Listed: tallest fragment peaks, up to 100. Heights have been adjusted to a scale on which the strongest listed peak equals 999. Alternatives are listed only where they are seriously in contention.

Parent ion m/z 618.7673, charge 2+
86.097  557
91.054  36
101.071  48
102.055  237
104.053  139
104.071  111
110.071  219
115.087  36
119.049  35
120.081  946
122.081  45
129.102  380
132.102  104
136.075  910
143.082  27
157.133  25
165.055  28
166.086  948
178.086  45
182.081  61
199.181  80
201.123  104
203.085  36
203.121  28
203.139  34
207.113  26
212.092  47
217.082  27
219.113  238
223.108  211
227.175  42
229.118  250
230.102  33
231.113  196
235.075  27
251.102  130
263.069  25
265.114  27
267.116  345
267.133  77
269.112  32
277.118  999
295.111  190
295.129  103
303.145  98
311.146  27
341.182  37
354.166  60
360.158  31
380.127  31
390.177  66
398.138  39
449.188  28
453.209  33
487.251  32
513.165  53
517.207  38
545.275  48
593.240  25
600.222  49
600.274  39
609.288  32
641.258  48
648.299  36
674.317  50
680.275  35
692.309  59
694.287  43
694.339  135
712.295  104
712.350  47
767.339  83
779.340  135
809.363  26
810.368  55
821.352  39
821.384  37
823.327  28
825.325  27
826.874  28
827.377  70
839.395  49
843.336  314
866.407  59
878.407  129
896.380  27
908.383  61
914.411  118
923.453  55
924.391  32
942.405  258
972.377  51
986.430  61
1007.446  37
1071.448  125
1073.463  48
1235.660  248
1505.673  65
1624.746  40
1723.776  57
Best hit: YSM(ox)DKAMVEF - 99%
PTMs: oxidation on M3; Formula: C54H81N11O18S2; Intensity explained: 57%; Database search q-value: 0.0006; From protein: E3 SUMO-protein ligase NSE2 (NSMCE2, Q96MF7); Position in protein: 59-68; Taxon: Homo sapiens; Observed mass: 1235.520 Da
Assignments:
y1	166.086
y2	295.129
y7	839.395
y8	986.430
y9	1073.463
b2	251.102
b3	398.138
b4	513.165
b5	641.258
b6	712.295
b7	843.336
b8	942.405
b9	1071.448
y2-H2O	277.118
y7-H2O	821.384
b3-H2O	380.127
b6-CH4SO	648.299
b6-H2O	694.287
b7-CH4SO	779.340
b7-H2O	825.325
b8-CH4SO	878.407
b8-H2O	924.391
b9-CH4SO	1007.446
a2	223.108
a8	914.411
internal VE-CO	201.123
internal AM	203.085
internal VE	229.118
internal SM(ox)	235.075
internal M(ox)D	263.069
internal MVE	360.158
immonium E	102.055
immonium M	104.053
immonium F	120.081
immonium Y	136.075

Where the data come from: Species in the dataset: Homo sapiens and Human immunodeficiency virus 1. Sample conditions: strain: CD4.221-C*12:02; material: B lymphoblastoid cells; treatment: HIV-1 NL4-3 PolV472A infection; genotype: virus Pol V472A mutant; time: 3 days post infection; extract: HLA class I peptides (W6/32 immunoprecipitation); fraction: odd fraction pool. Digestion protocol: none (no protease). Acquired on Q Exactive HF.